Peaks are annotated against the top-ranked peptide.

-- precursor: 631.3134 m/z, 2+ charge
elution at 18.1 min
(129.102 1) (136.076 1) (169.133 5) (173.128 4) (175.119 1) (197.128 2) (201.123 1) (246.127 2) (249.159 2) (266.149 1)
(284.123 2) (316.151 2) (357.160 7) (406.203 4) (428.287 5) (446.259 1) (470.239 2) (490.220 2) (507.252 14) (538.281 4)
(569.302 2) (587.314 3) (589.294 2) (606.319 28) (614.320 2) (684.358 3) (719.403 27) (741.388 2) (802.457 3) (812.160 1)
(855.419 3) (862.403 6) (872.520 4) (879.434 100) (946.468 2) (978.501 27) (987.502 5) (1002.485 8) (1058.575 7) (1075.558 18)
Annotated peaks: 879.434 (y(8)), 606.319 (y(6)), 719.403 (y(7)), 978.501 (y(9)), 1075.558 (y(10)), 507.252 (y(5)), 357.160 (internal PVC[+57.0215]), 862.403 (y(8)-NH3), 169.133 (internal PV-CO), 538.281 (y(10)^2), 406.203 (y(4)), 173.128 (internal VT-CO), 197.128 (internal PV), 284.123 (b(3)), 470.239 (internal PVC[+57.0215]I), 490.220 (y(5)-NH3), 589.294 (y(6)-NH3), 175.119 (y(1)), 201.123 (internal VT)
Match: DAPVC[+57.0215]IVTGSSR
How sure: 99%
Elemental formula: C51H88N16O19S
Calculated monoisotopic mass: 1260.6132 Da
Precursor mass error: -0.8 ppm
Matched intensity: 81%
Bond coverage: 8 of 11
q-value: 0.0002
From protein: 3-oxoacyl-[acyl-carrier-protein] reductase (A6XGT9)
Position in protein: 37-48
Measured neutral mass: 1260.612 Da
Order not shown by the fragments: D1-A2, G9-S11

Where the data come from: The material is from Polytomella sp. SAG 198.80. Proteins were cut into peptides with trypsin. These spectra were measured on Q Exactive HF.